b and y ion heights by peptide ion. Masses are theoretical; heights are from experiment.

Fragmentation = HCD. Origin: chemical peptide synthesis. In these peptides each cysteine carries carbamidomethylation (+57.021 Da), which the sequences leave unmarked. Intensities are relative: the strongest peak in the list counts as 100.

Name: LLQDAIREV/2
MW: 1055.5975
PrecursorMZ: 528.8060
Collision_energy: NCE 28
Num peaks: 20
118.086 2 y1
227.175 24 b2
247.129 1 y2
294.179 1 y5++
355.234 5 b3
403.230 20 y3
405.745 1 b7++
415.722 14 y7++
470.261 3 b4
470.267 3 b8++
472.264 6 y8++
516.314 13 y4
541.298 2 b5
587.351 21 y5
654.382 1 b6
702.378 57 y6
810.483 3 b7
830.437 100 y7
939.526 2 b8
943.521 13 y8

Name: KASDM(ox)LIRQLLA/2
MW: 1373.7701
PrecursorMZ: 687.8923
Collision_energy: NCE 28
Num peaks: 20
200.139 10 b2
203.139 14 y2
287.171 3 b3
402.198 25 b4
466.255 4 b8++
530.284 21 b9++
586.826 83 b10++
600.383 19 y5
643.368 100 b11++
662.318 3 b6
713.467 9 y6
775.402 6 b7
826.551 6 y7
931.503 3 b8
973.586 18 y8
1059.562 3 b9
1088.613 3 y9
1172.646 3 b10
1175.645 15 y10
1246.682 11 y11

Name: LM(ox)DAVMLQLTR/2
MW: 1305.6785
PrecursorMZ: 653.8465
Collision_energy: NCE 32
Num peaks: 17
175.119 12 y1
261.127 23 b2
276.167 9 y2
376.154 30 b3
389.251 10 y3
447.191 19 b4
517.309 19 y4
546.259 5 b5
597.305 2 y10++
630.393 29 y5
677.300 2 b6
761.434 78 y6
790.384 1 b7
860.502 48 y7
931.539 31 y8
1046.566 100 y9
1193.602 4 y10

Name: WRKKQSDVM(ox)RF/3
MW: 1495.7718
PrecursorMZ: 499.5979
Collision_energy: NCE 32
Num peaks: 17
166.086 14 y1
300.192 61 b4++
322.187 13 y2
343.188 21 b2
364.222 100 b5++
407.738 32 b6++
465.251 88 b7++
469.223 38 y3
471.283 45 b3
514.785 43 b8++
568.291 71 y4
588.303 10 b9++
599.378 80 b4
655.854 9 y10++
683.318 37 y5
770.350 96 y6
898.409 21 y7